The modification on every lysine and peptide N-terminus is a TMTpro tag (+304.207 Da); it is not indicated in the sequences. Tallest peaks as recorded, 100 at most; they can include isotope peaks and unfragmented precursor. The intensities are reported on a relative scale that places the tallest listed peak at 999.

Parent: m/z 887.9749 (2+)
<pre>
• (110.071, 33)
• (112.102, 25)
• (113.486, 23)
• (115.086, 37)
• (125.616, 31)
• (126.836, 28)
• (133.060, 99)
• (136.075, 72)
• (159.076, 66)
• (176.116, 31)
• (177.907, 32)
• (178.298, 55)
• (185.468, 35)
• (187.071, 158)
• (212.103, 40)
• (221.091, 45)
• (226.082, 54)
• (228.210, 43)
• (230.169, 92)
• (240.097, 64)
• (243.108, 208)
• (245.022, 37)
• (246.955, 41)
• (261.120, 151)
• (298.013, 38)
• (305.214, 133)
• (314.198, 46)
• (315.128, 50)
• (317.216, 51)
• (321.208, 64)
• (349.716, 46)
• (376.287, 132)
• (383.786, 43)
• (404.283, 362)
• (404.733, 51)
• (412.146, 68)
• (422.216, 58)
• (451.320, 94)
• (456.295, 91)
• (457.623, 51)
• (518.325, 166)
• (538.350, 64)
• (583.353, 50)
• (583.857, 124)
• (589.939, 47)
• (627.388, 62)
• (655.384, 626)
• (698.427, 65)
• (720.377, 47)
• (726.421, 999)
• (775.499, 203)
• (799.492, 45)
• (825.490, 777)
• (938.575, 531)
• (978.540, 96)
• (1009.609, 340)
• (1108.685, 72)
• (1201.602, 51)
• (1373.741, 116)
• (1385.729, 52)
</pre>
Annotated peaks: 261.120 -> y2 +QN, 404.283 -> b1 +V, 518.325 -> b2 +N, 655.384 -> b3 +H, 726.421 -> b4 +A, 825.490 -> b5 +V, 938.575 -> b6 +L, 1009.609 -> b7 +A, 1108.685 -> b8 +V, 583.353 -> b9^2+ +G, 243.108 -> y2-18, 376.287 -> a1, 627.388 -> a3, 698.427 -> a4, 159.076 -> internal GE-28, 187.071 -> internal GE, 221.091 -> internal GY, 315.128 -> internal GEQ, 422.216 -> internal NHAV, 110.071 -> imm(H), 136.075 -> imm(Y), 305.214 -> whole tag
Likeliest peptide: VNHAVLAVGYGEQN (confidence 0.99)
Modifications: only the fixed ones
Chemical formula: C72[13C]7H124N20[15N]2O24
Monoisotopic mass: 1773.9334 Da
Precursor error: +1.0 ppm
Intensity explained: 70%
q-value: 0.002
Protein match: Pro-cathepsin H (Ctsh, P49935)
Residues: 277-290
Taxon: Mus musculus
Cleavage: one end was not made by the enzyme
Order taken from the database: Y10-E12, Q13-N14

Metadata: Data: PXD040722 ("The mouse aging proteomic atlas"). The sample analysed here came from Mus musculus. Conditions of this sample: strain: C57BL/6J; genotype: wild type; mixed in run: ages 6, 15, 24 and 30 months. Cleavage enzyme: trypsin. The spectra were recorded on Orbitrap Fusion Lumos.